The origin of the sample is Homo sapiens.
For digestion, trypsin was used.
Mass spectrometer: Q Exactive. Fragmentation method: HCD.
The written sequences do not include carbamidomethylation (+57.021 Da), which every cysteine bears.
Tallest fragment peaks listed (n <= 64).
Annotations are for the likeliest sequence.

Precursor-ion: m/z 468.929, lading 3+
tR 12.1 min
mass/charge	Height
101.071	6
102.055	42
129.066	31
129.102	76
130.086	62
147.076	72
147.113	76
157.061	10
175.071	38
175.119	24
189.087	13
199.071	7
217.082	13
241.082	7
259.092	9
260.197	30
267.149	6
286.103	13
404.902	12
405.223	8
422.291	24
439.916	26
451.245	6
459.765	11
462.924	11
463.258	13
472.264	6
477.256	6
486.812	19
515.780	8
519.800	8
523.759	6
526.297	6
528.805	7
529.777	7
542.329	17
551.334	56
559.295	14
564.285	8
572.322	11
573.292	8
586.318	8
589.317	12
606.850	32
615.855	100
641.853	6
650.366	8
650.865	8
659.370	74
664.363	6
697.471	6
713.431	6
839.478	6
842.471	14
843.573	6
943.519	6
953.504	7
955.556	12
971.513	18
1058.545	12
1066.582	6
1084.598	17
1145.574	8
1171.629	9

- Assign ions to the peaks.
  102.06,imm E
129.10,y1-H2O
130.09,y1-NH3
147.08,a2
147.11,y1
157.06,b2-H2O
175.07,b2
189.09,internal SE-CO
199.07,internal SE-H2O
217.08,internal SE
241.08,internal EE-H2O
259.09,internal EE
260.20,y2
286.10,b3-H2O
422.29,y7++
439.92,y11+++
462.92,p-H2O+++
463.26,p-H2O+++ iso1
486.81,y8++
523.76,b9++
542.33,y9-H2O++
551.33,y9++
564.29,b10-H2O++
573.29,b10++
606.85,y10-H2O++
615.86,y10++
650.37,y11-H2O++
650.87,y11-H2O++ iso1
659.37,y11++
697.47,y6-H2O
843.57,y7
1145.57,b10

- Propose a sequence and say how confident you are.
  SSEEEKRVTVIK
Probability correct: 0.99